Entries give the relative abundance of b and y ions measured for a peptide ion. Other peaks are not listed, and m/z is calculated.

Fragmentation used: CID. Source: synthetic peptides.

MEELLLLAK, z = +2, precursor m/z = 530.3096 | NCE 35
218.150 (rel. int. 60) <y2>, 261.090 (rel. int. 390) <b2>, 331.234 (rel. int. 120) <y3>, 390.133 (rel. int. 160) <b3>, 444.318 (rel. int. 220) <y4>,
503.217 (rel. int. 110) <b4>, 557.402 (rel. int. 230) <y5>, 616.301 (rel. int. 90) <b5>, 670.486 (rel. int. 260) <y6>, 729.385 (rel. int. 90) <b6>,
799.529 (rel. int. 1000) <y7>, 842.469 (rel. int. 70) <b7>, 913.506 (rel. int. 40) <b8>, 928.571 (rel. int. 300) <y8>

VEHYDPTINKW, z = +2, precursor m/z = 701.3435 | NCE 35
205.097 (rel. int. 20) <y1>, 333.192 (rel. int. 70) <y2>, 366.177 (rel. int. 190) <b3>, 447.235 (rel. int. 130) <y3>, 478.230 (rel. int. 20) <b8²⁺>,
529.241 (rel. int. 100) <b4>, 535.251 (rel. int. 10) <b9²⁺>, 560.319 (rel. int. 40) <y4>, 587.288 (rel. int. 810) <y9²⁺>, 599.299 (rel. int. 150) <b10²⁺>,
644.267 (rel. int. 970) <b5>, 651.809 (rel. int. 110) <y10²⁺>, 661.367 (rel. int. 40) <y5>, 741.320 (rel. int. 90) <b6>, 758.420 (rel. int. 1000) <y6>,
842.368 (rel. int. 80) <b7>, 873.446 (rel. int. 200) <y7>, 955.452 (rel. int. 410) <b8>, 1036.510 (rel. int. 190) <y8>, 1069.495 (rel. int. 250) <b9>,
1173.569 (rel. int. 50) <y9>, 1197.590 (rel. int. 90) <b10>

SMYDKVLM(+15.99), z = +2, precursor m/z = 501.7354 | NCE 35
166.053 (rel. int. 40) <y1>, 219.080 (rel. int. 220) <b2>, 279.137 (rel. int. 60) <y2>, 378.206 (rel. int. 20) <y3>, 382.143 (rel. int. 50) <b3>,
392.699 (rel. int. 70) <y6²⁺>, 458.219 (rel. int. 40) <y7²⁺>, 621.328 (rel. int. 160) <y5>, 625.265 (rel. int. 30) <b5>, 724.333 (rel. int. 60) <b6>,
784.391 (rel. int. 1000) <y6>, 837.417 (rel. int. 130) <b7>

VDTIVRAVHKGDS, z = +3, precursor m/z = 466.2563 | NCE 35
215.103 (rel. int. 140) <b2>, 272.130 (rel. int. 10) <y5²⁺>, 316.150 (rel. int. 30) <b3>, 378.224 (rel. int. 10) <b7²⁺>, 406.193 (rel. int. 30) <y4>,
427.758 (rel. int. 40) <b8²⁺>, 429.234 (rel. int. 10) <b4>, 435.233 (rel. int. 40) <y8²⁺>, 484.767 (rel. int. 210) <y9²⁺>, 541.309 (rel. int. 260) <y10²⁺>,
543.252 (rel. int. 110) <y5>, 591.833 (rel. int. 1000) <y11²⁺>, 642.321 (rel. int. 10) <y6>, 646.359 (rel. int. 50) <b12²⁺>, 649.347 (rel. int. 390) <y12²⁺>,
713.358 (rel. int. 20) <y7>, 755.441 (rel. int. 20) <b7>